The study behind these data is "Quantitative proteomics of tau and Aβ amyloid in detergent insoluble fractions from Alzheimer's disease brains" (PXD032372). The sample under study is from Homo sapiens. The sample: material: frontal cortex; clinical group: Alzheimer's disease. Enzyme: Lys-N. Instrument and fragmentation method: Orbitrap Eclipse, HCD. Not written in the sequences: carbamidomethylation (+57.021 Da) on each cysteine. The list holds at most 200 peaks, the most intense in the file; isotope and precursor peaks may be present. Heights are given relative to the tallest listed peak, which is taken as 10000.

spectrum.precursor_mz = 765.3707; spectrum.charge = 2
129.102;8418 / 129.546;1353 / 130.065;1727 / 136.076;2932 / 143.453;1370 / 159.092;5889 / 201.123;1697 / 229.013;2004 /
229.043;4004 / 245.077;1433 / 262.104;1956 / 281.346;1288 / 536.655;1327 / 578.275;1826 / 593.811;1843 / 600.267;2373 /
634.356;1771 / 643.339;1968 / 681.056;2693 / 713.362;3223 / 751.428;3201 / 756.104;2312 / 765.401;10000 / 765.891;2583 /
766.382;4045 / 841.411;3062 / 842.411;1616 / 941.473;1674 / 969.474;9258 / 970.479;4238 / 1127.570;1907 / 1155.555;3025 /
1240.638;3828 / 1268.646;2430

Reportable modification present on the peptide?
No modification to report.

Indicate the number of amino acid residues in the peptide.
The peptide is 12 residues long.

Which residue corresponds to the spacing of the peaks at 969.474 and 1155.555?
The gap amounts to 186.081; the matching residue is tryptophan (W) at residue mass 186.079.

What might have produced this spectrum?
REANELQQWINE
Conf.: near certain, 99%

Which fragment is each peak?
262.104: y2, 600.267: b5, 713.362: b6, 841.411: b7, 969.474: b8, 1155.555: b9, 578.275: b9++, 1268.646: b10, 245.077: y2-NH3, 941.473: a8, 1240.638: a10, 159.092: imm(W), 842.411: b7 isotope, 970.479: b8 isotope